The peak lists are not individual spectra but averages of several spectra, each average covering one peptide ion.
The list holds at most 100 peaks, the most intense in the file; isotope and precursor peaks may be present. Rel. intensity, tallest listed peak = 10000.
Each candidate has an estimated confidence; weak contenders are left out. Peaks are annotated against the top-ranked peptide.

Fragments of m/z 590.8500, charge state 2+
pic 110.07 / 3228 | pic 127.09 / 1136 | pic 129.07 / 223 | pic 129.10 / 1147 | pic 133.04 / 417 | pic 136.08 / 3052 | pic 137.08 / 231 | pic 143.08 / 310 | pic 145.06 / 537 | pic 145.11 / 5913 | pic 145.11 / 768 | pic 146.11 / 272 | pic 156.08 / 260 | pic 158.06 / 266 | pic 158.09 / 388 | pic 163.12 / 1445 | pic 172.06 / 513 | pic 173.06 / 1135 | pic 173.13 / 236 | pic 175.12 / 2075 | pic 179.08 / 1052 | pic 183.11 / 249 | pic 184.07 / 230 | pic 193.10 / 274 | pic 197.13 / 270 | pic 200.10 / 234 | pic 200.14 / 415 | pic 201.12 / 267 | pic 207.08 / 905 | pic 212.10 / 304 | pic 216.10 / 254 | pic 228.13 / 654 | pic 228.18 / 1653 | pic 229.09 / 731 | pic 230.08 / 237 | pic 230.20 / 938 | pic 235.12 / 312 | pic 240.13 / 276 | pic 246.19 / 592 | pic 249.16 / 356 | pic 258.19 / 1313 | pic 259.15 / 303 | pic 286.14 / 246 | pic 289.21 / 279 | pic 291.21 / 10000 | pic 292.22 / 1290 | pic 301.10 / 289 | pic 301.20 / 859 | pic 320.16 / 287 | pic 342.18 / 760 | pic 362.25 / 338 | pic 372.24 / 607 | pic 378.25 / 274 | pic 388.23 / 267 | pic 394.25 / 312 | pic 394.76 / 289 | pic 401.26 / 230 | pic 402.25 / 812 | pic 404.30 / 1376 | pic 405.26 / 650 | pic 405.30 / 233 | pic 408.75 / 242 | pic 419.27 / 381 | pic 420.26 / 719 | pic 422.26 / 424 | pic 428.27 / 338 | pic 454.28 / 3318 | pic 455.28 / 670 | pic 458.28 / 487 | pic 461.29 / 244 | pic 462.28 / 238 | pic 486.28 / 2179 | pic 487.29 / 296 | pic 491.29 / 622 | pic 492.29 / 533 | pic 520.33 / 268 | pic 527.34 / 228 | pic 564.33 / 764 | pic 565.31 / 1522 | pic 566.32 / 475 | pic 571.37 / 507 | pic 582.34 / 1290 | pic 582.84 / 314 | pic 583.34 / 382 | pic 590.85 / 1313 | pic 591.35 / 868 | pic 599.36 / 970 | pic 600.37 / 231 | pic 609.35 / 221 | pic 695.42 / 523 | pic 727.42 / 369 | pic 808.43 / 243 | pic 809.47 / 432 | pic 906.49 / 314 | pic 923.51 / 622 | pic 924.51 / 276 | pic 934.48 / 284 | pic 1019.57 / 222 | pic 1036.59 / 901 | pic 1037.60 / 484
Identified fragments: 136.08 imm(Y), 137.08 imm(Y) 13C, 145.11 whole tag, 146.11 whole tag 13C, 230.20 a1, 258.19 b1, 291.21 y1, 292.22 y1 13C, 342.18 internal NNI, 372.24 b2, 454.28 y2, 455.28 y2 13C, 458.28 a3, 486.28 b3, 487.29 b3 13C, 564.33 y3-H2O, 565.31 y3-NH3, 566.32 y3-NH3 13C, 571.37 a4, 582.34 y3, 583.34 y3 13C, 590.85 precursor++, 591.35 precursor++ 13C, 599.36 b4, 600.37 b4 13C, 695.42 y4, 727.42 b5, 809.47 y5, 906.49 y6-NH3, 923.51 y6, 924.51 y6 13C
Assignment: (+144.10)-LNNIQYK(+144.10) 0.99
Formula: C48[13C]6H89N13[15N]2O14
Share of listed intensity explained: 53%
Cleavages seen: 6 of 6

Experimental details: The specimen is from Plasmodium falciparum. Fragmentation was carried out by HCD.